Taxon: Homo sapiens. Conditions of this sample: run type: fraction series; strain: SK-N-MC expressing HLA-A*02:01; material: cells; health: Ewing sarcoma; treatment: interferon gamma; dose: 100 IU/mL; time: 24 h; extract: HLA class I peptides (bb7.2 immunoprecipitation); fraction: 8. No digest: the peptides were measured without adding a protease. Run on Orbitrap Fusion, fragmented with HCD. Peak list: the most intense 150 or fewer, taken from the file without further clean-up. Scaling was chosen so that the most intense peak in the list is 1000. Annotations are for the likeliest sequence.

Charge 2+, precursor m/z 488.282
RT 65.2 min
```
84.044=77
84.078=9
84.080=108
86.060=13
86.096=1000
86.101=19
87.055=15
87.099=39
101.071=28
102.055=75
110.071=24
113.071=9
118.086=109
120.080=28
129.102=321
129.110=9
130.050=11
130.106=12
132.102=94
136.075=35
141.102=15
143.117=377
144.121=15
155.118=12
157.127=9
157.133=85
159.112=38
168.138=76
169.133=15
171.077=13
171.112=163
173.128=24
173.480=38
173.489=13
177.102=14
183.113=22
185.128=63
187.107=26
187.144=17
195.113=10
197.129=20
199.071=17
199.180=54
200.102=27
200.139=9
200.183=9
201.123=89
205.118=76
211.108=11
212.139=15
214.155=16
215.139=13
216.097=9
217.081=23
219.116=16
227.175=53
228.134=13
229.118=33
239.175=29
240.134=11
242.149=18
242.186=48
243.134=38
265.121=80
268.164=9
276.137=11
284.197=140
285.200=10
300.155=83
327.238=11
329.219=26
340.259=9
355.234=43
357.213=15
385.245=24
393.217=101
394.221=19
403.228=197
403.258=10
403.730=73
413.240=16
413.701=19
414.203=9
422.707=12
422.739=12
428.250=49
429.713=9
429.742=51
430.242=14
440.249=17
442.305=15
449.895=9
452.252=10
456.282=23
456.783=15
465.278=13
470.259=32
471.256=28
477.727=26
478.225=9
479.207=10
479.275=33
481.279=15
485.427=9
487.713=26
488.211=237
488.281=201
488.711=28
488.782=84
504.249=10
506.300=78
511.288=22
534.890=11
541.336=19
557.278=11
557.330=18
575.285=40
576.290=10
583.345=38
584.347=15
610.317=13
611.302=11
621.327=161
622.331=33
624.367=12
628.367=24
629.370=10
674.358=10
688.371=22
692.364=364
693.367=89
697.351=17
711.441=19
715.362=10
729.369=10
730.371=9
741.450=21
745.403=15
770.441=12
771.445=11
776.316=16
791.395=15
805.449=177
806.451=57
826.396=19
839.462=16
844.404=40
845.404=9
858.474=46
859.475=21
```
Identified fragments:
* 118.09 = y1 +V
* 265.12 = y2 +M[Oxidation]
* 393.22 = y3 +K
* 506.30 = y4 +I
* 621.33 = y5 +D
* 692.36 = y6 +A
* 805.45 = y7 +I
* 403.23 = y7(2+)
* 171.11 = b2 +GI
* 284.20 = b3 +I
* 355.23 = b4 +A
* 470.26 = b5 +D
* 583.35 = b6 +I
* 711.44 = b7 +K
* 858.47 = b8 +M[Oxidation]
* 429.74 = b8(2+)
* 201.12 = y2-CH4SO
* 329.22 = y3-CH4SO
* 442.31 = y4-CH4SO
* 557.33 = y5-CH4SO
* 628.37 = y6-CH4SO
* 674.36 = y6-H2O
* 741.45 = y7-CH4SO
* 452.25 = b5-H2O
* 143.12 = a2
* 327.24 = a4
* 456.28 = precursor-CH4SO(2+)
* 479.28 = precursor-H2O(2+)
* 488.28 = precursor(2+)
* 157.13 = int(IA-CO)
* 185.13 = int(IA)
* 199.18 = int(II-CO)
* 227.18 = int(II)
* 229.12 = int(DI)
* 242.19 = int(IK)
* 276.14 = int(KM[Oxidation])
* 300.16 = int(IAD)
* 357.21 = int(DIK)
* 413.24 = int(IIAD)
* 428.25 = int(ADIK)
* 504.25 = int(DIKM[Oxidation])
* 84.08 = K-NH3 immonium
* 86.10 = L/I immonium
* 87.10 = L/I immonium iso1
* 144.12 = a2 iso1
* 200.18 = int(II-CO) iso1
* 285.20 = b3 iso1
* 394.22 = y3 iso1
* 403.73 = y7(2+) iso1
* 430.24 = b8(2+) iso1
* 456.78 = precursor-CH4SO(2+) iso1
* 488.78 = precursor(2+) iso1
* 584.35 = b6 iso1
* 622.33 = y5 iso1
* 629.37 = y6-CH4SO iso1
* 693.37 = y6 iso1
* 806.45 = y7 iso1
* 859.48 = b8 iso1
Best hit: GIIADIKM[Oxidation]V
Match probability: 99%
Elemental formula: C43H78N10O13S
Calculated mass: 974.5471 Da
Matched intensity: 67%
Backbone bonds with an ion: 7 of 8
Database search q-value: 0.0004
Species: Homo sapiens
Observed mass: 974.549 Da